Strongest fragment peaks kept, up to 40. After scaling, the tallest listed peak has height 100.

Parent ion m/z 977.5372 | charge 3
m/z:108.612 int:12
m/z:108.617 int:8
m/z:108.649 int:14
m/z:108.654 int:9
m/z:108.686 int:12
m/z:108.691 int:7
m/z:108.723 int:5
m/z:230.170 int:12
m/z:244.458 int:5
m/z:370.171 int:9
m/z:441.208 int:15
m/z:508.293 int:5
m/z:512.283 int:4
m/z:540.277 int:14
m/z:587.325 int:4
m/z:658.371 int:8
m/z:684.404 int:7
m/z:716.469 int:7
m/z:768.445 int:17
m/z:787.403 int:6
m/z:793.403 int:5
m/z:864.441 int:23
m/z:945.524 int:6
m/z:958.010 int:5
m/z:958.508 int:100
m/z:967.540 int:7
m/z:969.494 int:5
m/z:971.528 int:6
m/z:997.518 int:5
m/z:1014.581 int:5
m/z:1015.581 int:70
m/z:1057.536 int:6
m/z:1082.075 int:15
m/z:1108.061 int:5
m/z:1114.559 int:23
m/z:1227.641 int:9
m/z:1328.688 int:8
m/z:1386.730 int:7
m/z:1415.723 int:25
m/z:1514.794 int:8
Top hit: [TMT6plex]-EK[TMT6plex]PSDPVRPVSPGEGGDAFSSK[TMT6plex]
Match confidence: 60%
Alternatives: something unlisted (prob. 40%)
Peak assignments:
| m/z | ion |
|---|---|
| 230.170 | whole tag |
| 508.293 | b5^2+ |
| 684.404 | b8^2+ |
| 716.469 | b2 |
| 768.445 | y5 |
| 958.508 | y17^2+ |
| 967.540 | b14^2+ |
| 971.528 | precursor-H2O^3+ |
| 997.518 | y8 |
| 1015.581 | b5 |
| 1082.075 | b17^2+ |
| 1108.061 | y20^2+ |

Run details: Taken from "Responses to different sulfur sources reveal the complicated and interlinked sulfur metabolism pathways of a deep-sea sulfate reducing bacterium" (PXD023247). Sample species: Oceanidesulfovibrio marinus. Recorded for this sample: run type: fraction series; strain: CS1; material: cells. Digest: trypsin. Which instrument and fragmentation? Q Exactive Plus and HCD.